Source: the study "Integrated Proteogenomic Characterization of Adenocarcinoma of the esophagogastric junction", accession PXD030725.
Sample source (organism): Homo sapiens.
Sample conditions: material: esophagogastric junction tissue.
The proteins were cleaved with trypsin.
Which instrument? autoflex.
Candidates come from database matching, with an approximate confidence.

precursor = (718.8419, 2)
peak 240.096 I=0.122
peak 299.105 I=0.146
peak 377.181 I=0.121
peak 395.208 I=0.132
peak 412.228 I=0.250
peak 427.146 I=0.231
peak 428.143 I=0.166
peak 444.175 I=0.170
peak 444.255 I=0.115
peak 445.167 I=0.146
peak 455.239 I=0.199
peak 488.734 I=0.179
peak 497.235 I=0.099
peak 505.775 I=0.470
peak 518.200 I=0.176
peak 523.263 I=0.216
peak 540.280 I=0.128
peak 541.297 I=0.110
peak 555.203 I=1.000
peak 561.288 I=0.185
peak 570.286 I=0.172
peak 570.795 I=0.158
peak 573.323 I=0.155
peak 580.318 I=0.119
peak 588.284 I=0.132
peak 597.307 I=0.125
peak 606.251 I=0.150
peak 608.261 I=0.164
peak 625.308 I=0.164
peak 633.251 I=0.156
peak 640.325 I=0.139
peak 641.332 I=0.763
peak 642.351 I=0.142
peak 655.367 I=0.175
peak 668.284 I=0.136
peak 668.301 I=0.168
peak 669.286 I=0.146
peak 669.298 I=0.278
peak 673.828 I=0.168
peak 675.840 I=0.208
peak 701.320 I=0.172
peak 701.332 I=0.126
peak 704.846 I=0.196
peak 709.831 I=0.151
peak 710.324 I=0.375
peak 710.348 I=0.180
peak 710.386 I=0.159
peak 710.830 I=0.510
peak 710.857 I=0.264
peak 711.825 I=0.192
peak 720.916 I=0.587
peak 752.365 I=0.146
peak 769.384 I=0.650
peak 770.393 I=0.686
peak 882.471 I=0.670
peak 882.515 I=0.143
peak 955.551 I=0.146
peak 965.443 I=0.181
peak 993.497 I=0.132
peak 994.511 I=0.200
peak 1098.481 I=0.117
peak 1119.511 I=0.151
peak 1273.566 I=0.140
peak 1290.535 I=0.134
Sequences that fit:
* [Glu->pyro-Glu]-EGEEQLQTQHQK [0.75]
* another sequence or form [0.25]
Measured neutral mass: 1435.669 Da
Marked peaks:
peak 240.096 I=0.122 = none
peak 299.105 I=0.146 = none
peak 377.181 I=0.121 = none
peak 395.208 I=0.132 = y3-NH3
peak 412.228 I=0.250 = y3
peak 427.146 I=0.231 = b4
peak 428.143 I=0.166 = none
peak 444.175 I=0.170 = none
peak 444.255 I=0.115 = none
peak 445.167 I=0.146 = none
peak 455.239 I=0.199 = none
peak 488.734 I=0.179 = none
peak 497.235 I=0.099 = none
peak 505.775 I=0.470 = y8 2+
peak 518.200 I=0.176 = none
peak 523.263 I=0.216 = y4-NH3
peak 540.280 I=0.128 = y4
peak 541.297 I=0.110 = none
peak 555.203 I=1.000 = b5
peak 561.288 I=0.185 = y9-H2O 2+
peak 570.286 I=0.172 = y9 2+
peak 570.795 I=0.158 = none
peak 573.323 I=0.155 = none
peak 580.318 I=0.119 = none
peak 588.284 I=0.132 = none
peak 597.307 I=0.125 = none
peak 606.251 I=0.150 = none
peak 608.261 I=0.164 = none
peak 625.308 I=0.164 = none
peak 633.251 I=0.156 = none
peak 640.325 I=0.139 = none
peak 641.332 I=0.763 = y5
peak 642.351 I=0.142 = none
peak 655.367 I=0.175 = none
peak 668.284 I=0.136 = b6
peak 668.301 I=0.168 = none
peak 669.286 I=0.146 = none
peak 669.298 I=0.278 = none
peak 673.828 I=0.168 = none
peak 675.840 I=0.208 = none
peak 701.320 I=0.172 = none
peak 701.332 I=0.126 = none
peak 704.846 I=0.196 = none
peak 709.831 I=0.151 = precursor-H2O 2+
peak 710.324 I=0.375 = precursor-NH3 2+
peak 710.348 I=0.180 = none
peak 710.386 I=0.159 = none
peak 710.830 I=0.510 = precursor-NH3 2+ 13C
peak 710.857 I=0.264 = none
peak 711.825 I=0.192 = none
peak 720.916 I=0.587 = none
peak 752.365 I=0.146 = y6-NH3
peak 769.384 I=0.650 = y6
peak 770.393 I=0.686 = none
peak 882.471 I=0.670 = y7
peak 882.515 I=0.143 = none
peak 955.551 I=0.146 = none
peak 965.443 I=0.181 = none
peak 993.497 I=0.132 = y8-NH3
peak 994.511 I=0.200 = none
peak 1098.481 I=0.117 = none
peak 1119.511 I=0.151 = none
peak 1273.566 I=0.140 = b11-NH3
peak 1290.535 I=0.134 = none